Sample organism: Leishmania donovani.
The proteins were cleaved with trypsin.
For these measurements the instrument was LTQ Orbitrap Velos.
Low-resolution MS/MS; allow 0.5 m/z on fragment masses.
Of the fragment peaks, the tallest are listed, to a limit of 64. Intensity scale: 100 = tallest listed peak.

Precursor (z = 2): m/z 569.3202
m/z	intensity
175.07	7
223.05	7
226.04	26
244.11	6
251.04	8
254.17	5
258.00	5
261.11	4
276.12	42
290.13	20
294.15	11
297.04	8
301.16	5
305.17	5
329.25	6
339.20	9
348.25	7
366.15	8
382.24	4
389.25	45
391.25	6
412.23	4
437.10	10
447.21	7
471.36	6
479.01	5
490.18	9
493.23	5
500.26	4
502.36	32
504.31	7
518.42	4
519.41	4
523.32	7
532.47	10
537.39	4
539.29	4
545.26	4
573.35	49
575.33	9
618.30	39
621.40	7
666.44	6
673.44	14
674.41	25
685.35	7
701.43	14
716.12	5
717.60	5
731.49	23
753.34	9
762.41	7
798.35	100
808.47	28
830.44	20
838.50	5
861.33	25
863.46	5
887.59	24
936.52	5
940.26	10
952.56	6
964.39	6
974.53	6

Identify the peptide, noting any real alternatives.
EPIPQALVDR (99%)

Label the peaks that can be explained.
175.07 -> y1 | 290.13 -> y2 | 389.25 -> y3 | 502.36 -> y4 | 573.35 -> y5 | 701.43 -> y6 | 798.35 -> y7 | 618.30 -> b6-H2O | 731.49 -> b7-H2O | 830.44 -> b8-H2O